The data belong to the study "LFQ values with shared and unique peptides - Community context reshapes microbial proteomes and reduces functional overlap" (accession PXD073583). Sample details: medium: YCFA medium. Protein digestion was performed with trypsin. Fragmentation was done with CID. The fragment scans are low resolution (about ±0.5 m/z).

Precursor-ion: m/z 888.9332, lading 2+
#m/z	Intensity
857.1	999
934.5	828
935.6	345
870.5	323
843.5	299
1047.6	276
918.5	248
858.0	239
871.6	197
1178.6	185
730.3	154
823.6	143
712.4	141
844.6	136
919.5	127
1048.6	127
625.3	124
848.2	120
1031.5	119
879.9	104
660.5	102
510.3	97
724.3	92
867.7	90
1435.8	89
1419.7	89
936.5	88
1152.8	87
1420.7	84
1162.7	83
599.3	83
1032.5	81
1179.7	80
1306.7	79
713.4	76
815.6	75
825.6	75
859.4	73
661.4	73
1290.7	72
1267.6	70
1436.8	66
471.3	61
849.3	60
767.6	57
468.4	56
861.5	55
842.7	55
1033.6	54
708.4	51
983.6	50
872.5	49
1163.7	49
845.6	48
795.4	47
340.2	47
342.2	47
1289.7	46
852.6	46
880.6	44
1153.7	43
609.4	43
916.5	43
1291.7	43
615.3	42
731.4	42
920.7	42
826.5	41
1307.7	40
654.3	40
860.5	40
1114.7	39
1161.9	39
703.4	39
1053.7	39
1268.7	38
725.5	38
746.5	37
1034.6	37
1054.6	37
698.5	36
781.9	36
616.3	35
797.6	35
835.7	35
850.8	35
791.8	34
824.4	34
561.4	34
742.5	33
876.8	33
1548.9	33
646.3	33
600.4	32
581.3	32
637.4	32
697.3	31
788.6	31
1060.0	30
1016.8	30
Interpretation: MPIEQMLPIVDTM[Oxidation]DK
Certainty: 99%
Monoisotopic mass: 1775.8508 Da; Precursor error: +0.6 ppm; Share of listed intensity explained: 44%; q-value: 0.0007; Species: Butyrivibrio fibrisolvens; Precursor neutral mass: 1775.852 Da
Fragment annotation: 510.3 y4; 625.3 y5; 724.3 y6; 934.5 y8; 1047.6 y9; 1178.6 y10; 1306.7 y11; 1435.8 y12; 1548.9 y13; 823.6 y14 2+; 342.2 b3; 471.3 b4; 599.3 b5; 730.3 b6; 843.5 b7; 1053.7 b9; 1152.8 b10; 1267.6 b11; 916.5 y8-H2O; 1289.7 y11-NH3; 581.3 b5-H2O; 712.4 b6-H2O; 879.9 p-H2O 2+; 600.4 b5 M+1; 725.5 y6 M+1; 731.4 b6 M+1; 844.6 b7 M+1; 935.6 y8 M+1; 1048.6 y9 M+1; 1153.7 b10 M+1; 1179.7 y10 M+1; 1268.7 b11 M+1; 1307.7 y11 M+1; 1436.8 y12 M+1